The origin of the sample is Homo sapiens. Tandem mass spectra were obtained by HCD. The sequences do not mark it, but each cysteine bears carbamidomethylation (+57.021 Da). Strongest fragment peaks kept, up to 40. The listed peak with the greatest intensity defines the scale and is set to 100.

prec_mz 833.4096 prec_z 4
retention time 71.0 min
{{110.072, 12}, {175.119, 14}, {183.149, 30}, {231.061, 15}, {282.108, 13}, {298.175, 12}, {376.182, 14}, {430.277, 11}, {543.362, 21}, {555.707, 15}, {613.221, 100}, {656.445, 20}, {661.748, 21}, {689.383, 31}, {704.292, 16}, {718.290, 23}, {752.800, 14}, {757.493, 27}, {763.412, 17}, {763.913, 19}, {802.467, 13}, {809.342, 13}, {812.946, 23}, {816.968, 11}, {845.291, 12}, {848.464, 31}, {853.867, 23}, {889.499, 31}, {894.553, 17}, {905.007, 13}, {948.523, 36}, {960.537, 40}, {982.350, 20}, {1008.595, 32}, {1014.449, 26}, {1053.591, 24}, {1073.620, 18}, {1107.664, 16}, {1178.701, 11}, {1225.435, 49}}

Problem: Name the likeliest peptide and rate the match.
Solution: DDSTSHSDHQDPISLAVEM(ox)AAVNHTILALAR, secure, 99%

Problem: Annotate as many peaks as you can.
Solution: y(1) (175.119); y(4) (430.277); y(5) (543.362); y(6) (656.445); y(7) (757.493); y(8) (894.553); y(9) (1008.595); y(10) (1107.664); y(11) (1178.701); y(14)^2+ (763.412); y(15)^2+ (812.946); y(16)^2+ (848.464); y(17)^2+ (905.007); y(18)^2+ (948.523); y(20)^2+ (1053.591); b(2) (231.061); b(8) (845.291); b(9) (982.350); b(10)^2+ (555.707); b(11) (1225.435); b(11)^2+ (613.221); b(12)^2+ (661.748); b(13)^2+ (718.290); b(16)^2+ (853.867); b(14)-H2O^2+ (752.800); b(15)-H2O^2+ (809.342); int. PIS (298.175); Imm-H (110.072); y(14)^2+ M+1 (763.913)